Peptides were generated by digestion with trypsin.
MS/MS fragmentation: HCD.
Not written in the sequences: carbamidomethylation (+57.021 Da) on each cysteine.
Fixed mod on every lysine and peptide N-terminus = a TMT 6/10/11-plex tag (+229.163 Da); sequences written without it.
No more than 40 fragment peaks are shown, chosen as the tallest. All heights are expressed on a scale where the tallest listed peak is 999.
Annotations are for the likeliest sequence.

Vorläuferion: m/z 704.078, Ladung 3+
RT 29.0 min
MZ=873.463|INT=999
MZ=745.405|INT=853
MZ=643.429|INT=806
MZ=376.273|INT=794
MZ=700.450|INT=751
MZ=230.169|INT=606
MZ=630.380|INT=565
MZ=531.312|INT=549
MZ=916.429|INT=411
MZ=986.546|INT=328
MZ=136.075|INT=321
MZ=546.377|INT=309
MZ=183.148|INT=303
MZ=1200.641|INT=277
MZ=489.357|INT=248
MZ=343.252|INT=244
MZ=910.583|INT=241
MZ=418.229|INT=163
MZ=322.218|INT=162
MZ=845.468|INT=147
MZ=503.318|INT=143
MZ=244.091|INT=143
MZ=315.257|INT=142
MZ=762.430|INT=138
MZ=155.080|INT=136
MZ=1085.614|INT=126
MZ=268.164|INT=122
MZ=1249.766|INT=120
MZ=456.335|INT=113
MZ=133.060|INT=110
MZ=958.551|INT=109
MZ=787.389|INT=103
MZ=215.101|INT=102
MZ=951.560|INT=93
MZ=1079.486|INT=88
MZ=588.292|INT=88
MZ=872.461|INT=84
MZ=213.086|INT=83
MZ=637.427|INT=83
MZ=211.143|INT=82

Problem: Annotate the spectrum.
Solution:
- 376.27: y1 +K
- 489.36: y2 +I
- 546.38: y3 +G
- 643.43: y4 +P
- 322.22: y4 2+
- 700.45: y5 +G
- 910.58: y7 +PL
- 418.23: b2 +MG
- 531.31: b3 +L
- 630.38: b4 +V
- 745.41: b5 +D
- 873.46: b6 +Q
- 986.55: b7 +L
- 1085.61: b8 +V
- 1200.64: b9 +D
- 503.32: a3
- 845.47: a6
- 958.55: a7
- 155.08: int GP
- 183.15: int PL-CO
- 211.14: int PL
- 213.09: int DP
- 215.10: int VD
- 244.09: int DQ
- 268.16: int PLG
- 230.17: whole tag

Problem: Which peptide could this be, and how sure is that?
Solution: {"MGLVDQLVDPLGPGIK": "99%"}